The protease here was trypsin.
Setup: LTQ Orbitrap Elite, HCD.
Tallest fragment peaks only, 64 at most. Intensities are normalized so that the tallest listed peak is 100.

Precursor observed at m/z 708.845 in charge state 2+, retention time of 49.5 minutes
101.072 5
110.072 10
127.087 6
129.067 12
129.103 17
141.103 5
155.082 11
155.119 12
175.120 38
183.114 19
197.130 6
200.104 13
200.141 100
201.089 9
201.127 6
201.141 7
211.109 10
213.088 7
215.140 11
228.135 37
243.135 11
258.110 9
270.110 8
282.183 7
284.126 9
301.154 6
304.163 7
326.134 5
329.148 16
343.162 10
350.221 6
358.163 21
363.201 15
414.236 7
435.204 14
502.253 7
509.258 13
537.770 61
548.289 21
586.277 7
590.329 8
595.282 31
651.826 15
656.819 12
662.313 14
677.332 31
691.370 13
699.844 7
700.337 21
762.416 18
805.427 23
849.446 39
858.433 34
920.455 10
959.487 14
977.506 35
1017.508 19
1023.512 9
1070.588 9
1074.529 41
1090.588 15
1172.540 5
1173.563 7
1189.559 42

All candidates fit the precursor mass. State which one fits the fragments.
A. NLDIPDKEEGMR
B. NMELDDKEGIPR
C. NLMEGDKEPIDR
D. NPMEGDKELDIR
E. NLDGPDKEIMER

NLDGPDKEIMER, option E. The matched b and y ions number 8 for A, 2 for B, 5 for C, 4 for D and 16 for E.

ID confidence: 99%
Assigned peaks: y1 175.120, y2 304.163, y3 435.204, y4 548.289, y5 677.332, y6 805.427, y7 920.455, y8 1017.508, y8^2 509.258, y9 1074.529, y9^2 537.770, y10 1189.559, y10^2 595.282, y11^2 651.826, b2 228.135, b3 343.162, y10-NH3 1172.540, y10-H2O^2 586.277, b2-NH3 211.109, b3-NH3 326.134, a2 200.141, parent-H2O^2 699.844, parent-NH3^2 700.337, int GP-CO 127.087, int GP 155.082, int PD 213.088, int EI-CO 215.140, int EI 243.135, int DGP 270.110